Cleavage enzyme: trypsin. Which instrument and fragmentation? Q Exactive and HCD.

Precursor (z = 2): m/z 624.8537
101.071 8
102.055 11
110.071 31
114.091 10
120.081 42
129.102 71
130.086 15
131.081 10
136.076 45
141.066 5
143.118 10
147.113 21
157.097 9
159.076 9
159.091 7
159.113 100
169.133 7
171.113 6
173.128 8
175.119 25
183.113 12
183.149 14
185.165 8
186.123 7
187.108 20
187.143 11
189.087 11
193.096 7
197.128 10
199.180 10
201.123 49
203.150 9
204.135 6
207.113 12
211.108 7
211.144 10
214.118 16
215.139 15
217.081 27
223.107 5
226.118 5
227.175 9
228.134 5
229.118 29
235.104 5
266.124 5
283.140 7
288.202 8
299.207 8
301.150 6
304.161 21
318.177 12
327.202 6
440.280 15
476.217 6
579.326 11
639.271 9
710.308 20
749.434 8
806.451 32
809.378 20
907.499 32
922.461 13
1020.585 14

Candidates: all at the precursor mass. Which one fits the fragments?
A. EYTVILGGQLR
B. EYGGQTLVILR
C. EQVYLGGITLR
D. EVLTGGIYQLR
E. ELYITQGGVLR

D

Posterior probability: 99%
Peak annotations: a2 at 201.123; imm Y at 136.076; y7 at 806.451; y8 at 907.499; b2 at 229.118; y1 at 175.119; y9 at 1020.585; y4 at 579.326; a1 at 102.055; imm Q at 101.071; y6 at 749.434; y2 at 288.202; b2-18 at 211.108; int. GGI at 228.134